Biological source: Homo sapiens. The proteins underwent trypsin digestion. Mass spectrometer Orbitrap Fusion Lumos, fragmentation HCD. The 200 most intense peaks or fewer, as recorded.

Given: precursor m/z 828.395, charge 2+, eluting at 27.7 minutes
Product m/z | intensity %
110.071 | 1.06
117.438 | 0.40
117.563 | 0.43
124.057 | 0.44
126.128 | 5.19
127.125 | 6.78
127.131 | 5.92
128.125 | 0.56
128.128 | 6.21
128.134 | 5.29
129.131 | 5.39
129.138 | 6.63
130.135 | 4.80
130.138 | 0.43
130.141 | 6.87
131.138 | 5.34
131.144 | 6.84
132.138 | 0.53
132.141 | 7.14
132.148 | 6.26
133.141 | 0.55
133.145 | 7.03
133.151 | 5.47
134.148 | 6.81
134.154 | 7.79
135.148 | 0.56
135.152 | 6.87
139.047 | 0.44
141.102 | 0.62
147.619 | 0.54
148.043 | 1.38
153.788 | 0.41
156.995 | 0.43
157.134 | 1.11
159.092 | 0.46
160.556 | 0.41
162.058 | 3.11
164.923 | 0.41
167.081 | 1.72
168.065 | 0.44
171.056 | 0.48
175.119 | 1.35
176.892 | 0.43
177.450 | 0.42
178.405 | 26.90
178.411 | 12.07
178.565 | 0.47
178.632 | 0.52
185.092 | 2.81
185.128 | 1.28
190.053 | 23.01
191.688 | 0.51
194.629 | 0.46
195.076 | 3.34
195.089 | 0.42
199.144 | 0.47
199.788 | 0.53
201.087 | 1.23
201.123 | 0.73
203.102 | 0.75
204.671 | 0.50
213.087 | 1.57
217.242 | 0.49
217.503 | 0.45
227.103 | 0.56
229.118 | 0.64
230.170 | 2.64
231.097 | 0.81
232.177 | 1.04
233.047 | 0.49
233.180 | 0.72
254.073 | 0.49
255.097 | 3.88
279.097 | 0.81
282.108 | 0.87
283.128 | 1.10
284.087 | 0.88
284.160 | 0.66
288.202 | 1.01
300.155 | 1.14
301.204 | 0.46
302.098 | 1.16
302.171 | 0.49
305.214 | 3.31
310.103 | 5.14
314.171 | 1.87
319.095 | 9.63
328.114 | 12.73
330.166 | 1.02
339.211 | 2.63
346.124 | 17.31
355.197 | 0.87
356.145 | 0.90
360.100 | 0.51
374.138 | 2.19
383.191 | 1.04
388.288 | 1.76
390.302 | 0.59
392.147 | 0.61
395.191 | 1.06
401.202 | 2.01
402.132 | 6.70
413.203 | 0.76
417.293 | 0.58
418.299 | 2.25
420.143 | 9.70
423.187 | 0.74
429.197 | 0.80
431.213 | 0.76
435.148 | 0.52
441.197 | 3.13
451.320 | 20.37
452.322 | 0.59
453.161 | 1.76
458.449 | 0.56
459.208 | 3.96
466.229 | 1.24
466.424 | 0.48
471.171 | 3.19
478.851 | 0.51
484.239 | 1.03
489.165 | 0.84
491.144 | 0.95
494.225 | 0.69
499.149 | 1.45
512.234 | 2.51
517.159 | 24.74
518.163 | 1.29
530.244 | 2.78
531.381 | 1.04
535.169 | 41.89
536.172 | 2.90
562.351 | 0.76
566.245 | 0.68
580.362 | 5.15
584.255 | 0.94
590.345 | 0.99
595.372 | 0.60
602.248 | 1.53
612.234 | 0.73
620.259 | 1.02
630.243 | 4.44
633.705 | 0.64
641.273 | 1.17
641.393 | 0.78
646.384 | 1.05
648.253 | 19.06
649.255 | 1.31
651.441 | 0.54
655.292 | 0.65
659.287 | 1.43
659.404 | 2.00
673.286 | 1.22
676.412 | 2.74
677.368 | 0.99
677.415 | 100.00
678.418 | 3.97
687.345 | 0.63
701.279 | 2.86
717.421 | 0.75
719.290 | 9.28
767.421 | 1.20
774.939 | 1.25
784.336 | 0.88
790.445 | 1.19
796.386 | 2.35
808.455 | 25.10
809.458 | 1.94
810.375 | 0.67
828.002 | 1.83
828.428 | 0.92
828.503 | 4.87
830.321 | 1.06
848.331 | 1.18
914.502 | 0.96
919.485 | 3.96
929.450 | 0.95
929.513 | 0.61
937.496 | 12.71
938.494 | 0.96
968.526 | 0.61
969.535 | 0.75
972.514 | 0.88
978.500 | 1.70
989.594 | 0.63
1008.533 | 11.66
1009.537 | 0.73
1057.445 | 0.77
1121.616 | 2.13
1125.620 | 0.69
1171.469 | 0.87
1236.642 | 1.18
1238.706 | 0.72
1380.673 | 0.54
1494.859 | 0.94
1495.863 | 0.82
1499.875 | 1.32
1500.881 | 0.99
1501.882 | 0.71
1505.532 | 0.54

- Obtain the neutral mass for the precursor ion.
  1654.775 Da, from (m/z − 1.00728) × 2.

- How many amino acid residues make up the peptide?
  The peptide is 11 residues long.

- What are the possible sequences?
  (+42.01)-M(+15.99)ETDLAEMPEK(+304.21) (prob. 99%)

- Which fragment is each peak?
  y1: 451.320
y2: 580.362
y3: 677.415
y4: 808.455
y5: 937.496
y6: 1008.533
y7: 1121.616
y8: 1236.642
b1: 190.053
b2: 319.095
b3: 420.143
b4: 535.169
b5: 648.253
b6: 719.290
b7: 848.331
y2-H2O: 562.351
y3-H2O: 659.404
y4-H2O: 790.445
y5-H2O: 919.485
b2-CH4SO: 255.097
b3-CH4SO: 356.145
b3-H2O: 402.132
b4-CH4SO: 471.171
b4-H2O: 517.159
b5-CH4SO: 584.255
b5-H2O: 630.243
b6-CH4SO: 655.292
b6-H2O: 701.279
b7-CH4SO: 784.336
b7-H2O: 830.321
a1: 162.058
a3: 392.147
a5: 620.259
LA-CO internal: 157.134
LA internal: 185.128
AE internal: 201.087
DL-CO internal: 201.123
ET-CO internal: 203.102
ET-H2O internal: 213.087
PE internal: 227.103
DL internal: 229.118
ET internal: 231.097
DLA internal: 300.155
LAE internal: 314.171
ETD-H2O internal: 328.114
TDL internal: 330.166
ETD internal: 346.124
TDLA internal: 401.202
DLAE internal: 429.197
ETDL internal: 459.208
whole tag: 305.214
tag reporter: 126.128
tag reporter: 127.125
tag reporter: 127.131
tag reporter: 128.125
tag reporter: 128.128
tag reporter: 128.134
tag reporter: 129.131
tag reporter: 129.138
tag reporter: 130.135
tag reporter: 130.138
tag reporter: 130.141
tag reporter: 131.138
tag reporter: 131.144
tag reporter: 132.138
tag reporter: 132.141
tag reporter: 132.148
tag reporter: 133.141
tag reporter: 133.145
tag reporter: 133.151
tag reporter: 134.148
tag reporter: 134.154
tag reporter: 135.148
tag reporter: 135.152
y1 M+1: 452.322
b4-H2O M+1: 518.163
b4 M+1: 536.172
b5 M+1: 649.255
y3 M+1: 678.418
y4 M+1: 809.458
y5 M+1: 938.494
y6 M+1: 1009.537